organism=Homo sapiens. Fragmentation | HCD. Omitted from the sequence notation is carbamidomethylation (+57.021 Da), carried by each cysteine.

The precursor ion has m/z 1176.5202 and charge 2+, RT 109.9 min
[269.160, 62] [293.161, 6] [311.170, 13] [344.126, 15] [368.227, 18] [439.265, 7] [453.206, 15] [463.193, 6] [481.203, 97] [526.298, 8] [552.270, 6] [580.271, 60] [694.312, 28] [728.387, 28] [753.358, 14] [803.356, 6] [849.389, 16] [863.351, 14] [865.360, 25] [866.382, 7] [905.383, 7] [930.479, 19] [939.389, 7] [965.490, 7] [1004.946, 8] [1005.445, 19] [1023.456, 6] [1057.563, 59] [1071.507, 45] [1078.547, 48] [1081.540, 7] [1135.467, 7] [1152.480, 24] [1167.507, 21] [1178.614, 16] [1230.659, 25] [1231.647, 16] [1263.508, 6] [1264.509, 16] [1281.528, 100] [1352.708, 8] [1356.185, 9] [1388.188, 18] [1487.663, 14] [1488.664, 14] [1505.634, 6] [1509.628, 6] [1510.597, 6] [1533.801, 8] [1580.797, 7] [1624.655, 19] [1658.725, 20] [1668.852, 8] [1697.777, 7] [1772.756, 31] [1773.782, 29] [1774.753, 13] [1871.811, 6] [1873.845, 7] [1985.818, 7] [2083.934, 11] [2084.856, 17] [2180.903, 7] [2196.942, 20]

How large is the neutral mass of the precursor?
2351.026 Da, the result of (m/z minus 1.00728) times 2.

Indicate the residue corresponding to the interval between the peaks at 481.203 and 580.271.
A gap of 99.068 fits valine (V), residue mass 99.068.

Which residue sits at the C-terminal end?
Histidine, written H.

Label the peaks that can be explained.
269.160 y2, 368.227 y3, 439.265 y4, 526.298 y5, 728.387 y7, 1071.507 y10, 1487.663 y14, 1658.725 y16, 1772.756 y17, 1871.811 y18, 1004.946 y19^2, 481.203 b4, 580.271 b5, 694.312 b6, 1023.456 b10, 1152.480 b11, 1281.528 b12, 1509.628 b14, 1624.655 b15, 863.351 b16^2, 2196.942 b21, 463.193 b4-H2O, 905.383 b9-NH3, 1005.445 b10-H2O, 1135.467 b11-NH3, 1263.508 b12-H2O, 1264.509 b12-NH3, 453.206 a4, 1167.507 precursor-H2O^2, 344.126 internal-PMD, 1488.664 y14 13C

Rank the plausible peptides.
[Acetyl]-ATEHVNGNGTEEPMDTTSAVIH [confident]

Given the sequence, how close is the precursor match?
Theoretical m/z = 1176.5241, thus error = -3.3 ppm.

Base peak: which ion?
The annotation at m/z 1281.528 is b12, which stands for the first 12 residues (ATEHVNGNGTEE), charge 1+.

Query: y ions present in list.
y2, y3, y4, y5, y7, y10, y14, y16, y17, y18 and y19.